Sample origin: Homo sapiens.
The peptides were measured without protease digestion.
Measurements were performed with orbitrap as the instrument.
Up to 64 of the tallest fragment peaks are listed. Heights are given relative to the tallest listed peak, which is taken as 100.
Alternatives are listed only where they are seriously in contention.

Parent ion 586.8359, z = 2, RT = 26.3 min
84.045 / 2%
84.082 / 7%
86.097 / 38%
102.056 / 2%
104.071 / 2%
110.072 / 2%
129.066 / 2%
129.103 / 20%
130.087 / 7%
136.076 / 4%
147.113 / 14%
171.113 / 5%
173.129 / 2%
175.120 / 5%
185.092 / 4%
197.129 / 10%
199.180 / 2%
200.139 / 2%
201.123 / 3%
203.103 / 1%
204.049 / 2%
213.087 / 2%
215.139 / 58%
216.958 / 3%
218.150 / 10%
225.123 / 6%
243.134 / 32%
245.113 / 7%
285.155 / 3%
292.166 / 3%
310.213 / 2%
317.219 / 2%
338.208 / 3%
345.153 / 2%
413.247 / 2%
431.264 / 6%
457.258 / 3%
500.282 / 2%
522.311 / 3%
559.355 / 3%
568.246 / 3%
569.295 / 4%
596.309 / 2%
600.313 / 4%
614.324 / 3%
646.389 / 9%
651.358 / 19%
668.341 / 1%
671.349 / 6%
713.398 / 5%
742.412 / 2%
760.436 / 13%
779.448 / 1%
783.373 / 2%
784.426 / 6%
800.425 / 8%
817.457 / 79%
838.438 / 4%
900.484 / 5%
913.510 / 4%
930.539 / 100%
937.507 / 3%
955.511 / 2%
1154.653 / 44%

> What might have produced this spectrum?
EIIGNSKNVAK
Estimated confidence: 0.99

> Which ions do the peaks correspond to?
y9 = 930.539 | y8 = 817.457 | a2 = 215.139 | imm. L/I = 86.097 | b2 = 243.134 | y1-H2O = 129.103 | y1 = 147.113 | y7 = 760.436 | y2 = 218.150 | y6 = 646.389 | y8-NH3 = 800.425 | y1-NH3 = 130.087 | imm. K-NH3 = 84.082 | y4 = 431.264 | b2-H2O = 225.123 | int. IG = 171.113 | b8-H2O = 838.438 | y9-NH3 = 913.510 | y2-NH3 = 201.123 | y10 2+ = 522.311 | b9-H2O = 937.507 | b3-H2O = 338.208 | b6 = 614.324 | y5 = 559.355 | int. IGN = 285.155 | y9-NH3 2+ = 457.258 | a1 = 102.056 | b9 = 955.511 | b6-H2O = 596.309 | y3 = 317.219 | y2-H2O = 200.139 | imm. E-H2O = 84.045 | b7 = 742.412 | b4 = 413.247

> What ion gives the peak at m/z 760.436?
It is y7 at m/z 760.436: the last 7 residues (NSKNVAK), charge 1+.